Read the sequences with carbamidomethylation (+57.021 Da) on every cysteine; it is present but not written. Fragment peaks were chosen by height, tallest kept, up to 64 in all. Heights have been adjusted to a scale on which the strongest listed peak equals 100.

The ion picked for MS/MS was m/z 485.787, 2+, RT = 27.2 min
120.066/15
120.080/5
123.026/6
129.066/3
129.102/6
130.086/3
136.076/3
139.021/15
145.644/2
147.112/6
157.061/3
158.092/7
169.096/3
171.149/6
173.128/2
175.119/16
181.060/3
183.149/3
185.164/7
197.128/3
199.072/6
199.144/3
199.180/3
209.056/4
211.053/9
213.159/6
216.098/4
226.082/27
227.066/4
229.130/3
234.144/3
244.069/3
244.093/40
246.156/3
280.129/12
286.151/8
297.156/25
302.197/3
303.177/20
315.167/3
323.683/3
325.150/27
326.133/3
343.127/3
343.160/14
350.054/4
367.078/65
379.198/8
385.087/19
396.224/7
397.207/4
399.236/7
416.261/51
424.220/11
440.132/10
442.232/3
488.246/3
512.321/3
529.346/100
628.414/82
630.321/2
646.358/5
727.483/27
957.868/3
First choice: ENVVIIGAR
How sure: very high
PTMs: none
Formula: C42H75N13O13
Explained intensity: 63%
Cleavages seen: 7 of 8
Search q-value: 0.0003
Peak labels: 129.066 (int GA); 158.092 (y1-NH3); 171.149 (int VV-CO); 175.119 (y1); 185.164 (int VI-CO); 199.144 (int VV); 213.159 (int VI); 216.098 (a2); 226.082 (b2-H2O); 227.066 (b2-NH3); 229.130 (y2-NH3); 244.093 (b2); 246.156 (y2); 286.151 (y3-NH3); 303.177 (y3); 315.167 (a3); 325.150 (b3-H2O); 326.133 (b3-NH3); 343.160 (b3); 399.236 (y4-NH3); 416.261 (y4); 424.220 (b4-H2O); 442.232 (b4); 512.321 (y5-NH3); 529.346 (y5); 628.414 (y6); 727.483 (y7)

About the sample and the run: Digested with trypsin. Fragmentation: HCD; instrument: Q Exactive HF.